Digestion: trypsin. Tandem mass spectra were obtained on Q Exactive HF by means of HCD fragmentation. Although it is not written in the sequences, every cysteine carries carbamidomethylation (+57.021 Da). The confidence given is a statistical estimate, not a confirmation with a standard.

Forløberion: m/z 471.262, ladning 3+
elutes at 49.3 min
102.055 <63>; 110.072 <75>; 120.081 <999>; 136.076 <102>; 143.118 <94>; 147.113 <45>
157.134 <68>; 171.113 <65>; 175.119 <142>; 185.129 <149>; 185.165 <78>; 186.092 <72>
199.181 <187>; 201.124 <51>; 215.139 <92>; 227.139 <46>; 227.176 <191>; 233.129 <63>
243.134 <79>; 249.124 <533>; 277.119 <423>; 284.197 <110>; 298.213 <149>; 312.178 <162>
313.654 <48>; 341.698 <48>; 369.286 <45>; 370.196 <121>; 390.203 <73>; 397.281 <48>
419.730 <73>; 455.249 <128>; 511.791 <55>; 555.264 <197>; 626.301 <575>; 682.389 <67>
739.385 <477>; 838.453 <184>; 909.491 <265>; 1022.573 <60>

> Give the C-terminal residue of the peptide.
R, arginine.

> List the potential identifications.
FEILAVIANEHR, very strong, 99%

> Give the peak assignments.
175.12 y1
312.18 y2
555.26 y4
626.30 y5
313.65 y5(2+)
739.39 y6
370.20 y6(2+)
838.45 y7
419.73 y7(2+)
909.49 y8
455.25 y8(2+)
1022.57 y9
511.79 y9(2+)
277.12 b2
390.20 b3
249.12 a2
143.12 internal AV-28
157.13 internal LA-28
171.11 internal AV
185.13 internal LA
199.18 internal IL-28
215.14 internal EI-28
227.18 internal IL
243.13 internal EI
284.20 internal LAV
298.21 internal ILA
397.28 internal ILAV
102.06 imm E
110.07 imm H
120.08 imm F

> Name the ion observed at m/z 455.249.
That peak, m/z 455.249, is y8(2+): the last 8 residues (AVIANEHR), charge 2+.

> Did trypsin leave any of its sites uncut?
Missed sites: 0.

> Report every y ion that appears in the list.
y1, y2, y4, y5, y6, y7, y8 and y9.